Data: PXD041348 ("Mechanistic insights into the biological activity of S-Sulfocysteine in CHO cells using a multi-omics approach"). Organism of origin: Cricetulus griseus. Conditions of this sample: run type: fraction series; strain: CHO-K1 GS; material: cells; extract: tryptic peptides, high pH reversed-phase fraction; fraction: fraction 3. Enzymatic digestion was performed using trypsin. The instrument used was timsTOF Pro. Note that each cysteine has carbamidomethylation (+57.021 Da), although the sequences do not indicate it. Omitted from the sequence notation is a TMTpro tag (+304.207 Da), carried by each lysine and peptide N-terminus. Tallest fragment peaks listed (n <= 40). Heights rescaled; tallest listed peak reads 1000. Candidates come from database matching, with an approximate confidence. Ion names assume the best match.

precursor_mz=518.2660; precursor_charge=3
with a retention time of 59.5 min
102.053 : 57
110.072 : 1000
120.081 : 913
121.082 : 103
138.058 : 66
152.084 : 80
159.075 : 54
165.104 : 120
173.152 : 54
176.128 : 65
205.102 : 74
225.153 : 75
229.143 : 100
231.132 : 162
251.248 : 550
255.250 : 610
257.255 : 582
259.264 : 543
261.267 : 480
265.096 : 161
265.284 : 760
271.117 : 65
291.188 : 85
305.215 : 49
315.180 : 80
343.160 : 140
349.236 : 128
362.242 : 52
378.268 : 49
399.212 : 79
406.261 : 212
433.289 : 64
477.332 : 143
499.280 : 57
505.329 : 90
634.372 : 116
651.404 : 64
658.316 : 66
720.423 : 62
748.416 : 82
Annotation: 399.212: y3, 658.316: y5, 406.261: b1, 505.329: b2, 634.372: b3, 748.416: b4, 378.268: a1, 477.332: a2, 720.423: a4, 343.160: internal-VEN, 110.072: imm H, 120.081: imm F, 305.215: tag ion
Interpretation: TVENFCVHSR
How sure: 0.99
Mods: only the fixed ones
Share of listed intensity explained: 36%
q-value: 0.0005
Precursor neutral mass: 1551.776 Da
Order not fixed by the main ion series: C6-V7, H8-R10